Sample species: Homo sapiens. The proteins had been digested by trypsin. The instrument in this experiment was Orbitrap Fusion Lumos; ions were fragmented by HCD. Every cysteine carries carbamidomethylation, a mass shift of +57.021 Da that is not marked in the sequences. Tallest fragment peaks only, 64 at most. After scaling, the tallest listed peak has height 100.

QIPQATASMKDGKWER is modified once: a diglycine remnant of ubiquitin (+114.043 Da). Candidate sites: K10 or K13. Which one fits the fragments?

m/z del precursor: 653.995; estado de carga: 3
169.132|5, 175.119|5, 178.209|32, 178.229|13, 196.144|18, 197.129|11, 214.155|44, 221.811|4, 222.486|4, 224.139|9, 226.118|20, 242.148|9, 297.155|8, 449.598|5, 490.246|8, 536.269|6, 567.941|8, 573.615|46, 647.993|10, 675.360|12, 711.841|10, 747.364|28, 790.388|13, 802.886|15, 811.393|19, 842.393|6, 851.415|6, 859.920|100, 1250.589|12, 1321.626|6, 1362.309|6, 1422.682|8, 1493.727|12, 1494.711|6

Evidence: y5 at 675.360 and y6 at 790.388. Fits K10. Does not fit K13. Assigned site K10: QIPQATASMK[+114.0429]DGKWER.

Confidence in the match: 99%
Fragment matches: {"175.119": "y1", "214.155": "a2", "224.139": "b2-H2O", "226.118": "internal PQ", "242.148": "b2", "297.155": "internal PQA", "490.246": "y3", "573.615": "y14^3", "647.993": "precursor-H2O^3", "675.360": "y5", "711.841": "y11^2", "747.364": "y12^2", "790.388": "y6", "802.886": "y13-NH3^2", "811.393": "y13^2", "851.415": "y14-NH3^2", "859.920": "y14^2", "1250.589": "y9", "1321.626": "y10", "1422.682": "y11", "1493.727": "y12"}